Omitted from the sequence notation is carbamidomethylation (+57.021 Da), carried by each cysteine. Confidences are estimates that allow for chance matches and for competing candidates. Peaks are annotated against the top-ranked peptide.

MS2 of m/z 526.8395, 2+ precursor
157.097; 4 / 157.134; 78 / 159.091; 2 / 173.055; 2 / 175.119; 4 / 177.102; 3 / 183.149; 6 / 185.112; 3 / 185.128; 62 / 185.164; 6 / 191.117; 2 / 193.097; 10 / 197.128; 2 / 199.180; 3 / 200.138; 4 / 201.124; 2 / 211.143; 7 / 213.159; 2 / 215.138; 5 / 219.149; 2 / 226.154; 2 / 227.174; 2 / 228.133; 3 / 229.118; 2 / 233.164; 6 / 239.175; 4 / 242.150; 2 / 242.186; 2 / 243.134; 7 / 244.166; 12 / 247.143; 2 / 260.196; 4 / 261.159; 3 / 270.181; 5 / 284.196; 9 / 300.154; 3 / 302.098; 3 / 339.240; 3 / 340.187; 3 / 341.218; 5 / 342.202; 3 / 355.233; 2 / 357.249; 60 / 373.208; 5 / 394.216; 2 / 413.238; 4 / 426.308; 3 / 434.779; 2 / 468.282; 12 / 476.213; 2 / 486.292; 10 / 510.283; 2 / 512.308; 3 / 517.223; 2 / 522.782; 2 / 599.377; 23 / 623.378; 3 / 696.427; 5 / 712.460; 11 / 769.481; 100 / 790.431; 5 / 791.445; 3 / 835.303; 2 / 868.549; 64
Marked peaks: y2 at 260.196, y3 at 357.249, y4 at 486.292, y5 at 599.377, y6 at 712.460, y7 at 769.481, y8 at 868.549, y8^2 at 434.779, b2 at 185.128, b3 at 284.196, b4 at 341.218, b7 at 696.427, y2-H2O at 242.186, y3-H2O at 339.240, y4-H2O at 468.282, a2 at 157.134, VG internal at 157.097, PI-CO internal at 183.149, LV-CO internal at 185.164, LL-CO internal at 199.180, PI internal at 211.143, LV internal at 213.159, LE-CO internal at 215.138, LL internal at 227.174, LE internal at 243.134, LVG internal at 270.181, LEP internal at 340.187, GLLE internal at 413.238
Sequences that fit:
1. ALVGLLEPIK, 99%
PTMs: none
Theoretical neutral mass: 1051.6641 Da
Precursor error: +0.3 ppm
Share of listed intensity explained: 81%
Bonds covered: 7 of 9
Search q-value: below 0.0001
Protein match: Translation initiation factor IF-2 (infB, O67825)
Organism: Aquifex aeolicus
Measured neutral mass: 1051.664 Da
Stretches of unproven order: A1-L2, I9-K10

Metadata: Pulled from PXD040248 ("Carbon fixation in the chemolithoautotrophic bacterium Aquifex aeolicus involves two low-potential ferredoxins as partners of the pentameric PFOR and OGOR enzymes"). Sample organism: Aquifex aeolicus. Recorded for this sample: strain: VF5; material: cells; medium: SME mineral medium with thiosulfate under H2/CO2; time: late exponential phase; extract: total protein extract (5% SDS), S-Trap digestion. Cleavage enzyme: trypsin. The measurements used Q Exactive as the mass spectrometer and HCD for fragmentation.